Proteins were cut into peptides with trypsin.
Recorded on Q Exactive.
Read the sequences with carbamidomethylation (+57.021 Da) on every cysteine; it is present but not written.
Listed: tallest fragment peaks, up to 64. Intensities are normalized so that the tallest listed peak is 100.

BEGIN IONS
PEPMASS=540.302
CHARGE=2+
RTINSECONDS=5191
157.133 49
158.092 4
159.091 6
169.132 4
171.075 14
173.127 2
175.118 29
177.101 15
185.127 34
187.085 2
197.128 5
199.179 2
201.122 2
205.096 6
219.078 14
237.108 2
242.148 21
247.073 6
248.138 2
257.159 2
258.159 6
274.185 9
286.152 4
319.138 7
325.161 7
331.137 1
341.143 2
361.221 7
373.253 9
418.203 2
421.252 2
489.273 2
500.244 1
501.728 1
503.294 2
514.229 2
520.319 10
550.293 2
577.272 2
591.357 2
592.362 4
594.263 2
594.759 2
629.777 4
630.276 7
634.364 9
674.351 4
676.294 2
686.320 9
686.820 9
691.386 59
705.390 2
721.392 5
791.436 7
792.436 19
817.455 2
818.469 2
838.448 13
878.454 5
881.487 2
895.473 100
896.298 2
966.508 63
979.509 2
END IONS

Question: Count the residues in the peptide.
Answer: Peptide length = 10 residues.

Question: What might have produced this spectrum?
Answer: IAGFGNFVVR
Conf.: firm
Close rivals: none close

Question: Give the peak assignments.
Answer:
- y(1), 175.118
- y(2), 274.185
- y(3), 373.253
- y(4), 520.319
- y(5), 634.364
- y(6), 691.386
- y(7), 838.448
- y(8), 895.473
- y(9), 966.508
- b(2), 185.127
- b(3), 242.148
- y(1)-NH3, 158.092
- y(2)-NH3, 257.159
- y(4)-NH3, 503.294
- y(6)-NH3, 674.351
- y(8)-NH3, 878.454
- a(2), 157.133
- internal-GF-CO, 177.101
- internal-GF, 205.096
- internal-FGN, 319.138
- internal-GNFV, 418.203